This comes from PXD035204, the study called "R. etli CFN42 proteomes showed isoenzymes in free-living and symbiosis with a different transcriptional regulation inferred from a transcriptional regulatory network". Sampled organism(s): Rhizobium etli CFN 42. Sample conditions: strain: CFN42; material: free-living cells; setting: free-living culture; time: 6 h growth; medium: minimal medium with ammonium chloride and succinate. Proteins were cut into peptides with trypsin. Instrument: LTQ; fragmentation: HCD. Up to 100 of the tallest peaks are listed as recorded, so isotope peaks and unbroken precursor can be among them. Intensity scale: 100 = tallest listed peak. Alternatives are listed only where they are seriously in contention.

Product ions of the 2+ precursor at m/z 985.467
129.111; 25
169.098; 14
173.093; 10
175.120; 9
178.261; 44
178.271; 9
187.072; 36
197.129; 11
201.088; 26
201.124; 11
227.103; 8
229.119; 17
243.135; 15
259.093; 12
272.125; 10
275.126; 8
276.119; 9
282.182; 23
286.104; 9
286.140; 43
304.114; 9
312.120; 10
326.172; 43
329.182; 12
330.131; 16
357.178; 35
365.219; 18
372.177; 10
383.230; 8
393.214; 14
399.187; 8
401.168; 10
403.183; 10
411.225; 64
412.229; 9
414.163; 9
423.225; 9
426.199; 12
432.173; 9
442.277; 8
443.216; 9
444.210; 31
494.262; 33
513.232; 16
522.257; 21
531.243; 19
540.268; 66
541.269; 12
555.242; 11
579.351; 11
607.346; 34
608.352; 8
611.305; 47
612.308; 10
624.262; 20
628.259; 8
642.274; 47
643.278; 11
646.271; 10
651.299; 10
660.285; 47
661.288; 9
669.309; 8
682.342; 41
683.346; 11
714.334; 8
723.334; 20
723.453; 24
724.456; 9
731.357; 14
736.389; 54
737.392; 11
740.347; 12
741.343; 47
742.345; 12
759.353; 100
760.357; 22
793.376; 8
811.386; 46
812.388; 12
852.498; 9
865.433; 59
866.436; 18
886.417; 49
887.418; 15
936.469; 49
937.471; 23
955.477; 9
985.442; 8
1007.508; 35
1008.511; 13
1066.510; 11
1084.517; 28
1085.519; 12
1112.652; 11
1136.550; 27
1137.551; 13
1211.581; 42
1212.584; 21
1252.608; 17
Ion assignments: y2-H2O = 187.072 | a2 = 201.124 | b2 = 229.119 | internal EAA = 272.125 | y3 = 276.119 | internal PAL = 282.182 | internal SSE-H2O = 286.104 | b3 = 286.140 | internal SSE = 304.114 | internal EEA-H2O = 312.120 | internal EVP = 326.172 | a4 = 329.182 | internal EEA = 330.131 | b4 = 357.178 | internal LEE = 372.177 | internal EEAA = 401.168 | internal SSEV = 403.183 | internal EPAL = 411.225 | internal EPAL+i = 412.229 | internal PVEP = 423.225 | b5-H2O = 426.199 | internal ALEE = 443.216 | b5 = 444.210 | internal PVEPA = 494.262 | b6-H2O = 513.232 | b6 = 531.243 | internal PALEE = 540.268 | internal PALEE+i = 541.269 | internal PVEPAL = 607.346 | internal PVEPAL+i = 608.352 | internal PALEEA = 611.305 | internal PALEEA+i = 612.308 | b7-H2O = 642.274 | b7-H2O+i = 643.278 | b7 = 660.285 | b7+i = 661.288 | a8 = 731.357 | b8-H2O = 741.343 | b8-H2O+i = 742.345 | b8 = 759.353 | b8+i = 760.357 | y9 = 886.417 | y9+i = 887.418 | b10 = 955.477 | b11-H2O = 1066.510 | b11 = 1084.517 | b11+i = 1085.519 | y12 = 1211.581 | y12+i = 1212.584 | b13 = 1252.608
Sequence: DLGASSEVPVEPALEEAAEG - very high
Theoretical neutral mass: 1968.9164 Da; Backbone bonds with an ion: 11 of 19; Protein match: Small ribosomal subunit protein uS2 (rpsB, Q2K8Y7); Protein's organism: Rhizobium etli; Neutral mass: 1968.919 Da; Residues whose order the peaks leave open: D1-L2, P9-V10, P12-A13, L14-A17, A18-G20